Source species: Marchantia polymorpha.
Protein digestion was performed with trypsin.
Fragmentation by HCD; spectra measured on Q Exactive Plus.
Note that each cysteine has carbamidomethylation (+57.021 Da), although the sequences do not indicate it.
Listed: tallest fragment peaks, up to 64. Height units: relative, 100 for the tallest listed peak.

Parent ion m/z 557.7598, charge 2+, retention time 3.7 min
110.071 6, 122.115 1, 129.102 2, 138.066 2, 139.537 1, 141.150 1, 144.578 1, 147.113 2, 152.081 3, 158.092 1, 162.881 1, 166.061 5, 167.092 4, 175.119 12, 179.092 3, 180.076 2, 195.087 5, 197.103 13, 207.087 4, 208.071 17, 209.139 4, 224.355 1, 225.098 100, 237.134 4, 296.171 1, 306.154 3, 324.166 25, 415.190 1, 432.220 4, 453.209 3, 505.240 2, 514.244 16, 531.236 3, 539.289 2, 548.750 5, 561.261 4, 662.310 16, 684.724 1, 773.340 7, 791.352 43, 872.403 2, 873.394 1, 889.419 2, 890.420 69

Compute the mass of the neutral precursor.
Take the m/z, subtract 1.00728, multiply what remains by 2, and you get 1113.505 Da.

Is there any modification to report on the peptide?
Yes, it carries deamidation on Q4.

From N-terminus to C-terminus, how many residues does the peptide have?
It has 9 residues.

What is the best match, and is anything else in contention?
{"SHVQ[Deamidated]TEQER": 0.99}

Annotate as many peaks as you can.
110.071 (immonium H); 158.092 (y1-NH3); 175.119 (y1); 197.103 (a2); 207.087 (b2-H2O); 209.139 (HV-CO internal); 225.098 (b2); 237.134 (HV internal); 296.171 (a3); 306.154 (b3-H2O); 324.166 (b3); 415.190 (y3-NH3); 432.220 (y3); 453.209 (b4); 505.240 (y8-H2O 2+); 514.244 (y8 2+); 548.750 (precursor-H2O 2+); 561.261 (y4); 662.310 (y5); 773.340 (y6-H2O); 791.352 (y6); 872.403 (y7-H2O); 873.394 (y7-NH3); 890.420 (y7)